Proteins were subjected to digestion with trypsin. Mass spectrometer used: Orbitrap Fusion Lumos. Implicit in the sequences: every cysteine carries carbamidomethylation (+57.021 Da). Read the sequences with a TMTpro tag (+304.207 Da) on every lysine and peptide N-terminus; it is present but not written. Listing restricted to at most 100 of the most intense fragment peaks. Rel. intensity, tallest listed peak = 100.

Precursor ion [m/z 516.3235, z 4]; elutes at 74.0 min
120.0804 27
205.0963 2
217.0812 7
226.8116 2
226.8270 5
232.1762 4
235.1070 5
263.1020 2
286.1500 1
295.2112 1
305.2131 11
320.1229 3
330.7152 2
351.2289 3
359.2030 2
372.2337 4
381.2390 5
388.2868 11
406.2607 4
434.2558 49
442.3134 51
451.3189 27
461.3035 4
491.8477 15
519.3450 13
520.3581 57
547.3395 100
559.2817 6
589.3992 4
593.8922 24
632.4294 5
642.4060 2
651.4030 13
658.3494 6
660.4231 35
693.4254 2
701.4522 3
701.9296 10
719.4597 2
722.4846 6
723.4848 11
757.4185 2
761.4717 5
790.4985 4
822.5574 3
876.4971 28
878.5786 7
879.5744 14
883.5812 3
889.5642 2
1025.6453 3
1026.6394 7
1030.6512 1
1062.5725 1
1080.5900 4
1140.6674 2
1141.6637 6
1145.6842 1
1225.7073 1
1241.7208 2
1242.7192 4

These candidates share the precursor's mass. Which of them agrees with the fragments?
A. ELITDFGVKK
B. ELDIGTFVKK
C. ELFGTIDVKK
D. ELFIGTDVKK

Selected: A, ELITDFGVKK. The b and y ions that match come to 14 for A, 7 for B, 7 for C and 7 for D.

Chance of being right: 99%
Explained peaks:
547.3395: b2
520.3581: y4(2+)
442.3134: y2(2+)
434.2558: b1
660.4231: b3
876.4971: b5
120.0804: imm F
451.3189: y1
593.8922: y5(2+)
491.8477: y3(2+)
651.4030: y6(2+)
519.3450: a2
305.2131: intact tag
701.9296: y7(2+)
217.0812: internal TD
632.4294: a3
235.1070: internal DF-CO
761.4717: b4
406.2607: a1
1080.5900: b7
589.3992: internal GVK
320.1229: internal DFG
205.0963: internal FG
263.1020: internal DF
1062.5725: b7-H2O
295.2112: y2(3+)